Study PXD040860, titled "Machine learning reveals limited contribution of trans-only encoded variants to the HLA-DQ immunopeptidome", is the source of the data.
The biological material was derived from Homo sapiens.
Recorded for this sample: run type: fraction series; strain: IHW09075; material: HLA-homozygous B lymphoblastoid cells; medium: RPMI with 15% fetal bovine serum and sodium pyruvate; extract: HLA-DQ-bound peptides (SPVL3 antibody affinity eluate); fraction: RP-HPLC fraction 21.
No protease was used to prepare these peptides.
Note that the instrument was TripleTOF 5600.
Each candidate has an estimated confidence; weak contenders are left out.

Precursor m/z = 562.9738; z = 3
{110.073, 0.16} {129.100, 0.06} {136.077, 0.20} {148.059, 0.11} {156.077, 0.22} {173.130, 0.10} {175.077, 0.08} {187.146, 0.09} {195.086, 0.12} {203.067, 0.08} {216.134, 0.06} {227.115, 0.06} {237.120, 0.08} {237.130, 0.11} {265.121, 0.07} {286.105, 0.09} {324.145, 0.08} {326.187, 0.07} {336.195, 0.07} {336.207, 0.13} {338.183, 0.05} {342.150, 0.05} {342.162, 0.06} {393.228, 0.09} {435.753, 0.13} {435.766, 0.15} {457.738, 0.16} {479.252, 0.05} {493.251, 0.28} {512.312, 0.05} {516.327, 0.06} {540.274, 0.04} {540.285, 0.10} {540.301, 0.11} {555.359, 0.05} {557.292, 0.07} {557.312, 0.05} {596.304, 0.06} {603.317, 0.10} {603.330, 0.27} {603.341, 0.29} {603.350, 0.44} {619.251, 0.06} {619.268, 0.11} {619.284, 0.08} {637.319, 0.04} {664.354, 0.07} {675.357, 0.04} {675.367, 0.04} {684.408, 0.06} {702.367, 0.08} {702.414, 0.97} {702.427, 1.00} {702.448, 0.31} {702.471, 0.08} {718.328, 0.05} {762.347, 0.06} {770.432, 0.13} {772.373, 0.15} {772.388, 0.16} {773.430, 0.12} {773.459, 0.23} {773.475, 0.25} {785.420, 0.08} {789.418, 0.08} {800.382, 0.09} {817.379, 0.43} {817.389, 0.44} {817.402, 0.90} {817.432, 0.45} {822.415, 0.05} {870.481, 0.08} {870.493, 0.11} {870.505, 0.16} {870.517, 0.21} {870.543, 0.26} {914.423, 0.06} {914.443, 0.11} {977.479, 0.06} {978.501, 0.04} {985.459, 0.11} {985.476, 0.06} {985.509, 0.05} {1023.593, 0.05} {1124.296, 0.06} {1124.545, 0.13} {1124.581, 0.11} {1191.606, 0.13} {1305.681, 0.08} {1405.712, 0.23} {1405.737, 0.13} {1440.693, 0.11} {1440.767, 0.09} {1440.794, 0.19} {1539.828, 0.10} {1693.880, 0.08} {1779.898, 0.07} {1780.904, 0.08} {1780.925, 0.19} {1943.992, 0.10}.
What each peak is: {"y1 +E": 148.059, "y4 +RIV": 516.327, "y5 +S": 603.350, "y6 +V": 702.414, "y7 +A": 773.459, "y8 +P": 870.505, "y8²⁺": 435.753, "b3 +VVH": 336.207, "b4 +G": 393.228, "b5 +F": 540.285, "b7 +YN": 817.402, "b8 +P": 914.443, "b8²⁺": 457.738, "b9 +A": 985.476, "b9²⁺": 493.251, "b12²⁺ +VSR": 664.354, "b13 +I": 1440.767, "b14 +V": 1539.828, "b14²⁺": 770.432, "y6-H2O": 684.408, "y14-H2O²⁺": 785.420, "b7-NH3": 800.382, "a7": 789.418, "prec-NH3³⁺": 557.292, "internal-HGF": 342.162, "immonium H": 110.073, "immonium Y": 136.077}
ID: VVHGFYNPAVSRIVE
Match confidence: almost certain
PTMs: none | Error: +6.3 ppm | Backbone bonds with an ion: 11 of 14 | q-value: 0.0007 | Protein match: Calcium-transporting ATPase type 2C member 1 (ATP2C1, P98194)